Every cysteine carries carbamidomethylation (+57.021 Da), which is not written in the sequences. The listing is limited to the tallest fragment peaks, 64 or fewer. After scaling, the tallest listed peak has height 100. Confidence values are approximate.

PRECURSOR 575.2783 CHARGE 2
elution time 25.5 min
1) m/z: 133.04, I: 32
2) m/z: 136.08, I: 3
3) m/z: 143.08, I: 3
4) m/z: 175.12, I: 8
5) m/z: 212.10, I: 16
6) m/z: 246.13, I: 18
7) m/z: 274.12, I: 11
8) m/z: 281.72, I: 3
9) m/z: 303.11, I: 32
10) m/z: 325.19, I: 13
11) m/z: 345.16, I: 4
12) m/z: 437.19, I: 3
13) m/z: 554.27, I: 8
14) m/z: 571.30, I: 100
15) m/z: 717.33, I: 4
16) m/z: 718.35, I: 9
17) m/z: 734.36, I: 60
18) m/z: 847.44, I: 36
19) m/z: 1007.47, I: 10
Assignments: y1 = 175.12 | y5 = 571.30 | y6 = 734.36 | y7 = 847.44 | y8 = 1007.47 | b2 = 143.08 | b3 = 303.11 | y5-17 = 554.27 | y6-17 = 717.33 | int(PN) = 212.10 | int(CL-28) = 246.13 | int(CL) = 274.12 | int(ACL) = 345.16 | int(CLY) = 437.19 | immonium C(cam) = 133.04 | immonium Y = 136.08
Proposed peptide: AACLYPNNAR
Match probability: 99%
Mods: only the fixed ones; Formula: C48H76N16O15S; Theoretical neutral mass: 1148.5397 Da; Error: +2.1 ppm; Backbone bonds with an ion: 5 of 9; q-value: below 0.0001; Measured neutral mass: 1148.542 Da; Stretches of unproven order: P6-A9

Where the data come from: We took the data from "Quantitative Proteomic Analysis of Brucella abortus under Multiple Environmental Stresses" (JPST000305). Sample organism: Brucella abortus. Conditions of this sample: strain: 104-M; material: cells. Digestion protease: trypsin. The spectra were recorded on Q Exactive.